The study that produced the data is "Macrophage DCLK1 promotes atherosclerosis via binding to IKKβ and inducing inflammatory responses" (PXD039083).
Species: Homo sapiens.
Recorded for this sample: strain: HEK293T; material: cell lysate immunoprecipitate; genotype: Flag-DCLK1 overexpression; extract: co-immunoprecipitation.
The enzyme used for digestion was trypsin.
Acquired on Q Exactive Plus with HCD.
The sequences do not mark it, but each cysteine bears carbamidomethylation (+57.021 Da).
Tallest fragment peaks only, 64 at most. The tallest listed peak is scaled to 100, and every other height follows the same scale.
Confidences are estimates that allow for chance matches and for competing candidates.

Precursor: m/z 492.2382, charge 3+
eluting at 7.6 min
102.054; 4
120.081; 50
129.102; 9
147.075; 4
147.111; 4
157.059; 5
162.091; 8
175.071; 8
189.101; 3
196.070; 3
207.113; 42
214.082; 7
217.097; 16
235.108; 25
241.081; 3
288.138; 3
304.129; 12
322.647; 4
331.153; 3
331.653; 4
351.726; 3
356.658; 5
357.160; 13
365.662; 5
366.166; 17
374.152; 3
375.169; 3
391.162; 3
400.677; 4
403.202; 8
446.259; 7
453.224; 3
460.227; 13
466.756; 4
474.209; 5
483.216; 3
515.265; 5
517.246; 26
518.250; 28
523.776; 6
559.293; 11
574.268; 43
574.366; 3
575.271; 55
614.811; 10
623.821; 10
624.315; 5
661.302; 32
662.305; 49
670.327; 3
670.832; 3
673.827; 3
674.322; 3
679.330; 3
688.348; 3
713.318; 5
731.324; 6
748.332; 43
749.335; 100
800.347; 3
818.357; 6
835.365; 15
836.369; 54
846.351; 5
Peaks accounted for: y_1 +K (147.11); y_4 +PTT (446.26); y_5 +K (574.37); y_6²⁺ +K (351.73); y_8²⁺ +DD (466.76); y_9²⁺ +N (523.78); y_10²⁺ +A (559.29); y_11²⁺ +E (623.82); y_12²⁺ +E (688.35); y_1-H2O (129.10); y_9-NH3²⁺ (515.27); y_11-H2O²⁺ (614.81); y_12-H2O²⁺ (679.33); E immonium (102.05)
Call: (+42.01)-GEEANDDKKPTTK (fairly confident, 90%)
Chemical formula: C60H99N17O26
Matched intensity: 9%
Bond coverage: 9 of 12
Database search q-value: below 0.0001
Protein: Polyribonucleotide 5'-hydroxyl-kinase Clp1 (CLP1, Q92989)
Observed mass: 1473.693 Da
Residues whose order the peaks leave open: P10-T12